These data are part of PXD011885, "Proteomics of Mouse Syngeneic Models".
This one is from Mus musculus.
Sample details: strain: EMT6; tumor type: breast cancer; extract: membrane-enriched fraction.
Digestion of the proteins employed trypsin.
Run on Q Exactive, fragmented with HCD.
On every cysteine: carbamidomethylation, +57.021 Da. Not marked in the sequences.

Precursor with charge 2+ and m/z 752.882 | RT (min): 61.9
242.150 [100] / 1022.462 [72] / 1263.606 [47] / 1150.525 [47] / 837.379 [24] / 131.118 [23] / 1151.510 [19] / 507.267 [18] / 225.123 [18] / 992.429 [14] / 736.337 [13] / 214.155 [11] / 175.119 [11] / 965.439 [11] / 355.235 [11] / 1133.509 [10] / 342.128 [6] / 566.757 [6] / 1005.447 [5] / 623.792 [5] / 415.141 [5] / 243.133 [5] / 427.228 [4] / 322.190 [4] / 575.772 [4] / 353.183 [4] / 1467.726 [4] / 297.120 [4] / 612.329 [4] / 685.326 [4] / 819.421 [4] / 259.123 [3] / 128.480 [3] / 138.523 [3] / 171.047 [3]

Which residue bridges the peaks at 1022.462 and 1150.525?
A difference of 128.063 is observed; it matches glutamine (Q), residue mass 128.059.

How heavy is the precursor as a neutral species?
1503.749 Da = 2 × (m/z − 1.00728).

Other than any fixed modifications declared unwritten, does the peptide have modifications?
No modifications to list.

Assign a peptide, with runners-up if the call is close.
LQIQGQTNDANFR (firm)

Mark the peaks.
175.119 (y1); 214.155 (a2); 225.123 (b2-17); 242.150 (b2); 322.190 (y2); 355.235 (b3); 427.228 (int(QIQG)); 507.267 (y4); 566.757 (y10-18^2); 575.772 (y10^2); 623.792 (y11-17^2); 736.337 (y6); 837.379 (y7); 965.439 (y8); 1005.447 (y9-17); 1022.462 (y9); 1133.509 (y10-17); 1150.525 (y10); 1263.606 (y11)

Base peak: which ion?
The ion b2 gives the peak at m/z 242.150; it corresponds to the first 2 residues (LQ), charge 1+.

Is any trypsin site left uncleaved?
No.

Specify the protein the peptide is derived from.
Kidney mitochondrial carrier protein 1 (Slc25a30, Q9CR58), residues 33 to 45.

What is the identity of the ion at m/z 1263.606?
mz=1263.606; ion=y11; description=the last 11 residues (IQGQTNDANFR), charge 1+